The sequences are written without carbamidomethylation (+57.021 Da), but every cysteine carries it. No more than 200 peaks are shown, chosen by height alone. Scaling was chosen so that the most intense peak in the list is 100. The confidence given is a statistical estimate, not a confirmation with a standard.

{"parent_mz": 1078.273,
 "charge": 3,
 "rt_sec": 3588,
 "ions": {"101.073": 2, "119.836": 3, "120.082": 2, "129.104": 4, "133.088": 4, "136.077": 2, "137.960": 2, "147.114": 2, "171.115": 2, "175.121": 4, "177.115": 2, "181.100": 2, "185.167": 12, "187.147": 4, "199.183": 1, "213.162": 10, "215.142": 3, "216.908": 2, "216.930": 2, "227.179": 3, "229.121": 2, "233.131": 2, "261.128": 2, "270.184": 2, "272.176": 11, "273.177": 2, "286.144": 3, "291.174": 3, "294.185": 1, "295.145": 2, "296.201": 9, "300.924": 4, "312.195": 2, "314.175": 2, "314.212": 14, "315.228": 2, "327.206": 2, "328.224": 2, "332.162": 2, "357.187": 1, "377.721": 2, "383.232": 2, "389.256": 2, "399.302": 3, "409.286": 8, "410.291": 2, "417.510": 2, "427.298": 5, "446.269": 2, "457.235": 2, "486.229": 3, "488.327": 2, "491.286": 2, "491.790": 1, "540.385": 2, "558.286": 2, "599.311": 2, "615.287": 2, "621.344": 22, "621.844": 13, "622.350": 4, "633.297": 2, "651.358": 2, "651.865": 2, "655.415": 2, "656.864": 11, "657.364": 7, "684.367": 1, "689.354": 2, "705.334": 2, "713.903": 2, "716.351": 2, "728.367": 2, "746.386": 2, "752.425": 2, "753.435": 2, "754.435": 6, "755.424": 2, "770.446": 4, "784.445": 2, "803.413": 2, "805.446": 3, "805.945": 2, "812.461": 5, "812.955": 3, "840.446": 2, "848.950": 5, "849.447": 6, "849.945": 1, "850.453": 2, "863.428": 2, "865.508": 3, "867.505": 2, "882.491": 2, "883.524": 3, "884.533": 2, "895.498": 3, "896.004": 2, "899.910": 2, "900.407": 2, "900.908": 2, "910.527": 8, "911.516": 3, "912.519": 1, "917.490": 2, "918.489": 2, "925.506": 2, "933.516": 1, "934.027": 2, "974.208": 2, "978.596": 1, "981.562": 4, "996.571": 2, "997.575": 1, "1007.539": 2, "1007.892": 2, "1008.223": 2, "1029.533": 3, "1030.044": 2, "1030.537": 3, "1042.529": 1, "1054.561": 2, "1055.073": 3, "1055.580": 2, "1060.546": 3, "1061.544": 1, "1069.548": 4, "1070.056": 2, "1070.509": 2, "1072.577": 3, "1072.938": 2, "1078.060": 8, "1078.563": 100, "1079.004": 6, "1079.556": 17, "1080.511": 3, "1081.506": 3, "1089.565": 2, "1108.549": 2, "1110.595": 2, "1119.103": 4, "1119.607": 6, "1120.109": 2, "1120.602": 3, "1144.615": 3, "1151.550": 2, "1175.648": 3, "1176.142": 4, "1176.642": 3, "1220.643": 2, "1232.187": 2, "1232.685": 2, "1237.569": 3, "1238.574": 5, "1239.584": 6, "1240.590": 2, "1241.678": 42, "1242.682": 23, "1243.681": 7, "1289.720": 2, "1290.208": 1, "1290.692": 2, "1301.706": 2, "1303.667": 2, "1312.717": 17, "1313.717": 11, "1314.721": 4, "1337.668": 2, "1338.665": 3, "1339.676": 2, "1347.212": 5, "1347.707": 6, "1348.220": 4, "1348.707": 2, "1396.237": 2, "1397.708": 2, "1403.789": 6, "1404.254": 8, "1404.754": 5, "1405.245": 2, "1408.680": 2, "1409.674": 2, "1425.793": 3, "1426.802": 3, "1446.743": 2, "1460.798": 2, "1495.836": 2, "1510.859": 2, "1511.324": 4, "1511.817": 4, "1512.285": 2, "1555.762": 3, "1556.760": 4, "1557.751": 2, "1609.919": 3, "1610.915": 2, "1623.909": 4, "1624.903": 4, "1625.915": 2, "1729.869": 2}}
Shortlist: {"LVTILDDLIENQKNPTIAPYAGVHEVTLR": "99%"}
Modified residues: none
Calculated mass: 3231.7503 Da
Bonds covered: 20 of 28
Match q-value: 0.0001
Precursor neutral mass: 3231.797 Da
Stretches of unproven order: L1-V2, E10-Q12, K13-N14, P15-T16, G22-V23, H24-E25, T27-L28
Labelled peaks: y1 at 175.121, y3 at 389.256, y4 at 488.327, y6 at 754.435, y6^2 at 377.721, y8 at 910.527, y9 at 981.562, y9^2 at 491.286, y10 at 1144.615, y11 at 1241.678, y11^2 at 621.344, y12 at 1312.717, y12^2 at 656.864, y13 at 1425.793, y15 at 1623.909, y15^2 at 812.461, y17^2 at 933.516, y20^2 at 1119.103, y21^2 at 1175.648, y22^2 at 1232.187, y23^2 at 1289.720, y24^2 at 1347.212, b2 at 213.162, b3 at 314.212, b4 at 427.298, b5 at 540.385, b6 at 655.415, b7 at 770.446, b8 at 883.524, b14 at 1609.919, b14^2 at 805.446, b18^2 at 996.571, y14-17^2 at 755.424, y20-17^2 at 1110.595, b3-18 at 296.201, b4-18 at 409.286, b7-18 at 752.425, b8-18 at 865.508, b9-18 at 978.596, b16-18^2 at 895.498, a2 at 185.167, a4 at 399.302, TI-28 internal at 187.147, IL-28 internal at 199.183, TI internal at 215.142, IL internal at 227.179, LD internal at 229.121, PY-28 internal at 233.131, PY internal at 261.128, PTI-18 internal at 294.185, PTI internal at 312.195, APY internal at 332.162, PTIA internal at 383.232, ILDD internal at 457.235, immonium Q at 101.073, immonium Y at 136.077, b4-18 iso1 at 410.291, y9^2 iso1 at 491.790, y11^2 iso1 at 621.844, y11^2 iso2 at 622.350, y12^2 iso1 at 657.364, b7-18 iso1 at 753.435, b14^2 iso1 at 805.945, b8 iso1 at 884.533, b16-18^2 iso1 at 896.004, y20^2 iso1 at 1119.607, y20^2 iso2 at 1120.109, y20^2 iso3 at 1120.602, y21^2 iso1 at 1176.142, y21^2 iso2 at 1176.642, y22^2 iso1 at 1232.685, y11 iso1 at 1242.682, y11 iso2 at 1243.681, y12 iso1 at 1313.717, y12 iso2 at 1314.721, y24^2 iso1 at 1347.707, y24^2 iso2 at 1348.220, y13 iso1 at 1426.802, b14 iso1 at 1610.915, y15 iso1 at 1624.903, y15 iso2 at 1625.915

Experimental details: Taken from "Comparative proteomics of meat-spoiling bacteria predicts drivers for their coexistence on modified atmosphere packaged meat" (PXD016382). Sample conditions: material: bacterial cells; medium: meat simulation medium; time: exponential growth phase. The digesting enzyme was trypsin. Acquisition: HCD on Q Exactive HF-X.